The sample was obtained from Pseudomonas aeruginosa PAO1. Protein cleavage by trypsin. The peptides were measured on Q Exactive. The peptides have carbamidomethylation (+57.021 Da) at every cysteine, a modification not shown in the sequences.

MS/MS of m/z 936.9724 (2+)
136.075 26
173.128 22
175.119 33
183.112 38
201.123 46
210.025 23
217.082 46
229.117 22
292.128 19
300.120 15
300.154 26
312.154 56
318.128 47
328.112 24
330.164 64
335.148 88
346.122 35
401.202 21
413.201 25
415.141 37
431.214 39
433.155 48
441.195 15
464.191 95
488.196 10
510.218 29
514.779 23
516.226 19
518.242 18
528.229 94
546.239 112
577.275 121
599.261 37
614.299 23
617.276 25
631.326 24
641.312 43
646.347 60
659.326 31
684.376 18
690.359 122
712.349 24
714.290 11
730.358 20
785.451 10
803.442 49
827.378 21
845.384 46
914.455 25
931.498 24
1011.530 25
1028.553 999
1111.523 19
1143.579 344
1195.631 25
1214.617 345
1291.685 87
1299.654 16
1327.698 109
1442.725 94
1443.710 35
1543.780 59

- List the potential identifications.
  LSETDLADPQLLLECR
ID confidence: 0.99

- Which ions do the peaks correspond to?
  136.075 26 none
173.128 22 a2
175.119 33 y1
183.112 38 b2-H2O
201.123 46 b2
210.025 23 none
217.082 46 int(SE)
229.117 22 int(DL)
292.128 19 none
300.120 15 int(SET-H2O)
300.154 26 int(DLA)
312.154 56 b3-H2O
318.128 47 int(SET)
328.112 24 int(ETD-H2O)
330.164 64 b3
335.148 88 y2
346.122 35 int(ETD)
401.202 21 int(TDLA)
413.201 25 b4-H2O
415.141 37 none
431.214 39 b4
433.155 48 int(SETD)
441.195 15 none
464.191 95 y3
488.196 10 none
510.218 29 none
514.779 23 y8²⁺
516.226 19 none
518.242 18 a5
528.229 94 b5-H2O
546.239 112 b5
577.275 121 y4
599.261 37 none
614.299 23 none
617.276 25 none
631.326 24 a6
641.312 43 b6-H2O
646.347 60 none
659.326 31 b6
684.376 18 none
690.359 122 y5
712.349 24 b7-H2O
714.290 11 none
730.358 20 b7
785.451 10 none
803.442 49 y6
827.378 21 b8-H2O
845.384 46 b8
914.455 25 none
931.498 24 y7
1011.530 25 y8-NH3
1028.553 999 y8
1111.523 19 none
1143.579 344 y9
1195.631 25 none
1214.617 345 y10
1291.685 87 none
1299.654 16 none
1327.698 109 y11
1442.725 94 y12
1443.710 35 none
1543.780 59 y13

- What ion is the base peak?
  The ion at m/z 1028.553 is y8, corresponding to the last 8 residues (PQLLLECR), charge 1+.